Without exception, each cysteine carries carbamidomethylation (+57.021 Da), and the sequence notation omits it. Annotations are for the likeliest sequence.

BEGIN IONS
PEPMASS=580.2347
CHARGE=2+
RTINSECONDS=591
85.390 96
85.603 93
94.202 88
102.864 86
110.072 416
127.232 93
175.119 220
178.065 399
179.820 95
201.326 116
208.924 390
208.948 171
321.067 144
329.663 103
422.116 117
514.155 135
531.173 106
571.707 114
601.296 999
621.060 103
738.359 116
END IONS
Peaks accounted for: 175.119 = y1 +R, 601.296 = y5, 738.359 = y6 +H, 321.067 = b2 +CC, 422.116 = b3 +T, 110.072 = immonium H
ID: CCTHPEAER (confidence 98%)
PTMs: only the fixed ones | Molecular formula: C44H70N16O17S2 | Calculated monoisotopic mass: 1158.4546 Da | Matched intensity: 48% | From protein: Albumin (ALB, P49064) | Location: 461-469 | Neutral mass: 1158.455 Da

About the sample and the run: The sample was taken from Felis catus. Tissue homogenized in 8 M urea, reduced (TCEP), alkylated (iodoacetamide), trypsin digested, C18 cleaned; nanoLC DDA on Q Exactive HF, mostly 4 h gradients, three replicate runs per tissue. Enzyme used for proteolysis: trypsin. Instrument: Q Exactive HF; fragmentation: HCD.